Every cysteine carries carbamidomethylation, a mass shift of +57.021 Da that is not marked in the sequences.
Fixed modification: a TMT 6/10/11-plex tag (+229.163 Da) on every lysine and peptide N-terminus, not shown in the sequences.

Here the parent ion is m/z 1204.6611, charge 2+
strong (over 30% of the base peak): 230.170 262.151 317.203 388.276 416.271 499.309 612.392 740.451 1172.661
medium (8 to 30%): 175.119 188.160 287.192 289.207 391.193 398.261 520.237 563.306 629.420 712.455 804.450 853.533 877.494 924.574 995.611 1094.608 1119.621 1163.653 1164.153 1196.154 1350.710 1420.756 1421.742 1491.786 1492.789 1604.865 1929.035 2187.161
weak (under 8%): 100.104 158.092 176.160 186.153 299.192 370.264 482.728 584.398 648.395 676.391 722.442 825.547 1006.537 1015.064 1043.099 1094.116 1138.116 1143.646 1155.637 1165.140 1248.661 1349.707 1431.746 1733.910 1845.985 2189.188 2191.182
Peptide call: SVM[+15.9949]LQIAATELEKEESR
How sure: firm
PTMs: oxidation on M3; Precursor mass error: +1.8 ppm; Matched intensity: 80%; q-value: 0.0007; Protein match: Troponin I, fast skeletal muscle (Tnni2, P13412); Location: 20-36; Organism: Mus musculus; Order not fixed by the main ion series: none
Peaks accounted for:
158.09 → y1-NH3
175.12 → y1
230.17 → whole tag
262.15 → y2
289.21 → a1
317.20 → b1
388.28 → a2
391.19 → y3
398.26 → b2-H2O
416.27 → b2
499.31 → b3-CH4SO
520.24 → y4
563.31 → b3
612.39 → b4-CH4SO
648.40 → a4
676.39 → b4
740.45 → b5-CH4SO
804.45 → b5
853.53 → b6-CH4SO
877.49 → y5
924.57 → b7-CH4SO
995.61 → b8-CH4SO
1006.54 → y6
1119.62 → y7
1172.66 → precursor-CH4SO^2+
1196.15 → precursor-NH3^2+
1248.66 → y8
1349.71 → y9
1420.76 → y10
1491.79 → y11
1492.79 → y11 isotope
1604.87 → y12

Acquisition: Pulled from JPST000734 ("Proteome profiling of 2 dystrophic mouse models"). Organism of origin: Mus musculus. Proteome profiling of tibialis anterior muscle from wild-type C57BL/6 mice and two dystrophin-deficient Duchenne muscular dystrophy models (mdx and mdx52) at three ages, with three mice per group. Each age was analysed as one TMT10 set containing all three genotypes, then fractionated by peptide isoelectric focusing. Muscle cryosections lysed in SDS, filter-aided digestion with trypsin, TMT10plex labelling, IPG-IEF pH 3.7-4.9 peptide fractionation; nanoLC C18 with DMSO/formic acid gradient, Q Exactive data-dependent top-5 HCD. The sample: strain: C57BL/6 background; material: tibialis anterior muscle; health: mixed: healthy and Duchenne muscular dystrophy models; time: 16 weeks of age; multiplexed genotypes: wild type, mdx, mdx52 (3 mice each); fraction: IEF fraction 55. Digestion: trypsin. Recorded with HCD fragmentation (instrument: Q Exactive).